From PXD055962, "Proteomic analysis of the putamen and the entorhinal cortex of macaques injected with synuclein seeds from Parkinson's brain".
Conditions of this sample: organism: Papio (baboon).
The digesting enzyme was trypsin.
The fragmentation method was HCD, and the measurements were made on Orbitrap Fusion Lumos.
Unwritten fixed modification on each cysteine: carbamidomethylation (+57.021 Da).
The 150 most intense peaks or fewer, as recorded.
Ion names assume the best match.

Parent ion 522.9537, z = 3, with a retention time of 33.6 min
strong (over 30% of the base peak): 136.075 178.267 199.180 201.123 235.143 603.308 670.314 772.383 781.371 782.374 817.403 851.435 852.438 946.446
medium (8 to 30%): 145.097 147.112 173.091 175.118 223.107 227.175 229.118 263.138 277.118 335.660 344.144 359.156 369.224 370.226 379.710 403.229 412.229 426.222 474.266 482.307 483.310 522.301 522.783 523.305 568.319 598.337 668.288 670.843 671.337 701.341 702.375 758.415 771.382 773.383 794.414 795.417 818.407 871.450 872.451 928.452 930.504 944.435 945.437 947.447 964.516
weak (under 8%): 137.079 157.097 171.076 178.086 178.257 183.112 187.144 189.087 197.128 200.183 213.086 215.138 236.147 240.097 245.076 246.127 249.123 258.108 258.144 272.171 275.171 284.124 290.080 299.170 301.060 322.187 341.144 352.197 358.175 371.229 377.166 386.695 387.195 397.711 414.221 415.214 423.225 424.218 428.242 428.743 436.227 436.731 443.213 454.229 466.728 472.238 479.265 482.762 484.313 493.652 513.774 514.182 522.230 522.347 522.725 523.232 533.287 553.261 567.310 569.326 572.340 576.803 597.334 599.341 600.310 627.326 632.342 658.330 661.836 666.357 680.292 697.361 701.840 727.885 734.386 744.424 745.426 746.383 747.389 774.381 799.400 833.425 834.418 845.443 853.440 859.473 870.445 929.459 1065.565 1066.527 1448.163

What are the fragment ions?
147.112 y_1 +K; 275.171 y_2 +Q; 412.229 y_3 +H; 568.319 y_5 +GV; 697.361 y_6 +E; 794.414 y_7 +P; 397.711 y_7++; 851.435 y_8 +G; 426.222 y_8++; 964.516 y_9 +I; 482.762 y_9++; 1065.565 y_10 +T; 533.287 y_10++; 576.803 y_11++ +S; 627.326 y_12++ +T; 670.843 y_13++ +S; 227.175 b_2 +IL; 258.144 y_2-NH3; 833.425 y_8-H2O; 661.836 y_13-H2O++; 199.180 a_2; 284.124 int GPE; 341.144 int GPEG; 377.166 int STST; 200.183 a_2 13C; 569.326 y_5 13C; 795.417 y_7 13C; 852.438 y_8 13C; 853.440 y_8 13C2

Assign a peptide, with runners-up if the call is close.
ILSTSTIGPEGVHQK - 99%
Looks chimeric with: VEDVEALDR [z=2] - 175.118 y_1; 229.118 b_2; 344.144 b_3; 403.229 y_3; 443.213 b_4; 474.266 y_4; 603.308 y_5; 702.375 y_6; 817.403 y_7; 946.446 y_8